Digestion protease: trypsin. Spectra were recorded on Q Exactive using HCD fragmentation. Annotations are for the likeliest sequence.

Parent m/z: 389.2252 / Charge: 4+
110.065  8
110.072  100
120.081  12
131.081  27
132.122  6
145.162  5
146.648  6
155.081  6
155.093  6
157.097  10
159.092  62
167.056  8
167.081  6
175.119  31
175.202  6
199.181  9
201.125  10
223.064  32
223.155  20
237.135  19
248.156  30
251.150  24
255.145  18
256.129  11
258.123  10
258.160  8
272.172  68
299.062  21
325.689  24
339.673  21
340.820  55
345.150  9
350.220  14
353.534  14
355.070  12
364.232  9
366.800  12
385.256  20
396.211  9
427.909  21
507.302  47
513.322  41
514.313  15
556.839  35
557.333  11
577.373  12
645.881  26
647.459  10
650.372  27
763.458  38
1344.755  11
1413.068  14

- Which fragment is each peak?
  175.119 y1
272.172 y2
385.256 y3
650.372 y5
325.689 y5(2+)
763.458 y6
507.302 y8(2+)
556.839 y9(2+)
256.129 b3
339.673 b6(2+)
396.211 b7(2+)
255.145 y2-NH3
167.081 b2-H2O
157.097 a2
223.155 int(HL-CO)
237.135 int(VH)
251.150 int(HL)
258.123 int(AW)
350.220 int(VHL)
364.232 int(HLL)
110.072 H immonium
159.092 W immonium

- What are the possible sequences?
  #1 PSAWVHLLHQLPR: 0.99

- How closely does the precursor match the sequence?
  Calculated m/z: 389.2229; error: +5.8 ppm.

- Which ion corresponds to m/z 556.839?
  Ion y9(2+) is the peak at m/z 556.839: the last 9 residues (VHLLHQLPR), charge 2+.

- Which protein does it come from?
  Protein tweety homolog 1 (Ttyh1, Q9D3A9), residues 9 to 21.